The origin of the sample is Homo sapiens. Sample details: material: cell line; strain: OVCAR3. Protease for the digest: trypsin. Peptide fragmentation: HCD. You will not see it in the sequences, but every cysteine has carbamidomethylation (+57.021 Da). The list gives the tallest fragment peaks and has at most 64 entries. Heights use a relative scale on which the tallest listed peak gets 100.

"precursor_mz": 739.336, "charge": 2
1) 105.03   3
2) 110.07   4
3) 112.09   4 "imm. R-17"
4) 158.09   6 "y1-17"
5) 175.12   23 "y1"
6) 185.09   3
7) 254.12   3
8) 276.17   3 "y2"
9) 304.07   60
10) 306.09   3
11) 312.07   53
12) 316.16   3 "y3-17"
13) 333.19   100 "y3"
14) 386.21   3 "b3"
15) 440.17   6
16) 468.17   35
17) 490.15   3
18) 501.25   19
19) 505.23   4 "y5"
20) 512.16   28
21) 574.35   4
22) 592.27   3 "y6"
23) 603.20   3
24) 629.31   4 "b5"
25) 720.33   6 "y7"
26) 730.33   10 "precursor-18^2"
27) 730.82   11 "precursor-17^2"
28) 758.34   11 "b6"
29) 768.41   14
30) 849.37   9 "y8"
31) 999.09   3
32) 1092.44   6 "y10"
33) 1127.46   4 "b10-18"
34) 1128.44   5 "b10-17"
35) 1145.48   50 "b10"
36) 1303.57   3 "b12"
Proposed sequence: QTRNEEQSGDGTR 0.99
PTMs: none
Calculated monoisotopic mass: 1476.6553 Da
Share of listed intensity explained: 53%
Source protein: Filaggrin (FLG, P20930)
Position in protein: 570-582
Organism: Homo sapiens
Precursor neutral mass: 1476.657 Da
Stretches of unproven order: Q1-R3, N4-E5, G9-D10